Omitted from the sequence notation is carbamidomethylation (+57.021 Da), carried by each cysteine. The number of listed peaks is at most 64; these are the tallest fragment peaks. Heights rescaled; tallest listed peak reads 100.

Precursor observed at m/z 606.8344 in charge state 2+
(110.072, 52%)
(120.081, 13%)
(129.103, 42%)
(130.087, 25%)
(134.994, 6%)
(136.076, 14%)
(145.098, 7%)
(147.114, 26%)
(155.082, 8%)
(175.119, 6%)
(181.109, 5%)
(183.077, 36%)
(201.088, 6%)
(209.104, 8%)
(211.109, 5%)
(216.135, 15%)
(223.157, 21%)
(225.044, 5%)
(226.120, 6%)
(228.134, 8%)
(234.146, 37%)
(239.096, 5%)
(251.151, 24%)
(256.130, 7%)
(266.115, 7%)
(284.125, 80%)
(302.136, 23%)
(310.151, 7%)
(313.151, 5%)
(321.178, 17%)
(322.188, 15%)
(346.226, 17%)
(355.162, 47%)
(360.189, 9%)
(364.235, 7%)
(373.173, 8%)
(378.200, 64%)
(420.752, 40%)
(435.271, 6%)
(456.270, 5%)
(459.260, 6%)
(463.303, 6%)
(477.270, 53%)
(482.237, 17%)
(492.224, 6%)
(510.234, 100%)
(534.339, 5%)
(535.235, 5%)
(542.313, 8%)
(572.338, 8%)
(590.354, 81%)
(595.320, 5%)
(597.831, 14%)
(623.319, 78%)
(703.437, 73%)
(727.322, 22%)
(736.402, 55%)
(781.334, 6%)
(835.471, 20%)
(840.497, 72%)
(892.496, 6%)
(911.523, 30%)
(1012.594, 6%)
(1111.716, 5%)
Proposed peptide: [Acetyl]-SATAHIIVGSSK
Certainty: 99%
Next best: none in contention
Bonds covered: 11 of 11
From protein: Phosphatidylinositol-3-phosphate phosphatase MTMR7 (MTMR7, Q9Y216)
Protein positions: 170-181
Residues the ladder does not order: none
Interpreted peaks:
(110.072, 52%) = Imm-H
(120.081, 13%) = n/a
(129.103, 42%) = y1-H2O
(130.087, 25%) = y1-NH3
(134.994, 6%) = n/a
(136.076, 14%) = n/a
(145.098, 7%) = n/a
(147.114, 26%) = y1
(155.082, 8%) = n/a
(175.119, 6%) = n/a
(181.109, 5%) = int. AH-CO
(183.077, 36%) = b2-H2O
(201.088, 6%) = b2
(209.104, 8%) = int. AH
(211.109, 5%) = n/a
(216.135, 15%) = y2-H2O
(223.157, 21%) = int. HI-CO
(225.044, 5%) = n/a
(226.120, 6%) = n/a
(228.134, 8%) = n/a
(234.146, 37%) = y2
(239.096, 5%) = n/a
(251.151, 24%) = int. HI
(256.130, 7%) = n/a
(266.115, 7%) = n/a
(284.125, 80%) = b3-H2O
(302.136, 23%) = b3
(310.151, 7%) = int. TAH
(313.151, 5%) = n/a
(321.178, 17%) = y3
(322.188, 15%) = int. AHI
(346.226, 17%) = n/a
(355.162, 47%) = b4-H2O
(360.189, 9%) = y4-H2O
(364.235, 7%) = int. HII
(373.173, 8%) = b4
(378.200, 64%) = y4
(420.752, 40%) = y8^2
(435.271, 6%) = int. AHII
(456.270, 5%) = y9^2
(459.260, 6%) = y5-H2O
(463.303, 6%) = int. HIIV
(477.270, 53%) = y5
(482.237, 17%) = a5
(492.224, 6%) = b5-H2O
(510.234, 100%) = b5
(534.339, 5%) = n/a
(535.235, 5%) = n/a
(542.313, 8%) = y11^2
(572.338, 8%) = y6-H2O
(590.354, 81%) = y6
(595.320, 5%) = a6
(597.831, 14%) = precursor-H2O^2
(623.319, 78%) = b6
(703.437, 73%) = y7
(727.322, 22%) = n/a
(736.402, 55%) = b7
(781.334, 6%) = n/a
(835.471, 20%) = b8
(840.497, 72%) = y8
(892.496, 6%) = b9
(911.523, 30%) = n/a
(1012.594, 6%) = n/a
(1111.716, 5%) = n/a

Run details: This sample is of Homo sapiens origin. The digest was prepared with trypsin. Ion dissociation was performed by HCD.